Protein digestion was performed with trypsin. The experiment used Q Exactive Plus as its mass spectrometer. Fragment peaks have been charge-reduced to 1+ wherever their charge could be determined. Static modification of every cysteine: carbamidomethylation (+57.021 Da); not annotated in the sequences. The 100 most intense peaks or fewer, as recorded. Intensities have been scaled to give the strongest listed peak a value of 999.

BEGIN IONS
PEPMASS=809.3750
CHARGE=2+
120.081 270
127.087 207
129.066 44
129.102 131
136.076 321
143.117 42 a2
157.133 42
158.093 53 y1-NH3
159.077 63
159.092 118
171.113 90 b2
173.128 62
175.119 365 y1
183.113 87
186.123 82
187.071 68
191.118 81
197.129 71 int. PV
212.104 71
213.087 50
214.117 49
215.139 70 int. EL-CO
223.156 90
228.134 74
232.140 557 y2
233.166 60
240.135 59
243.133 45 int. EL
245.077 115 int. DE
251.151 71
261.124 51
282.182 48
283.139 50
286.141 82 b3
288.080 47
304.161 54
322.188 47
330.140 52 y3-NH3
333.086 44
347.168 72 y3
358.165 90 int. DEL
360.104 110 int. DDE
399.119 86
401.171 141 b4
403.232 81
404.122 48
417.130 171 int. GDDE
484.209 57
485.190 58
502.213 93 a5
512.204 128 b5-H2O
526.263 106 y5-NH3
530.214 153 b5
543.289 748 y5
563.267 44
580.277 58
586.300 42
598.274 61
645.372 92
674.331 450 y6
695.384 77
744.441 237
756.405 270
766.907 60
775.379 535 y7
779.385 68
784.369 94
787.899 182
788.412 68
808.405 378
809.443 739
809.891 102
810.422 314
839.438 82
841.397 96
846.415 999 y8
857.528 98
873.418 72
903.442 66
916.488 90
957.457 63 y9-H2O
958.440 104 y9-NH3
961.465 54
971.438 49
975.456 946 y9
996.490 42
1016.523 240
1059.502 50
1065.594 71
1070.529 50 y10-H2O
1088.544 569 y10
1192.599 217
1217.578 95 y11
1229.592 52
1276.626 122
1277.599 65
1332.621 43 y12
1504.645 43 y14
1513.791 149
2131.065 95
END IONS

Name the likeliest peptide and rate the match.
IGDDELEATMPVDGR
Assignment confidence: very strong
Not ruled out: none

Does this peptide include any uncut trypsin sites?
None were missed.

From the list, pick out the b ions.
b2, b3, b4 and b5.

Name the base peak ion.
m/z 846.415 is labelled y8, which refers to the last 8 residues (ATMPVDGR), charge 1+.

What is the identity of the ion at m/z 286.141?
m/z 286.141 is due to b3, that is, the first 3 residues (IGD), charge 1+.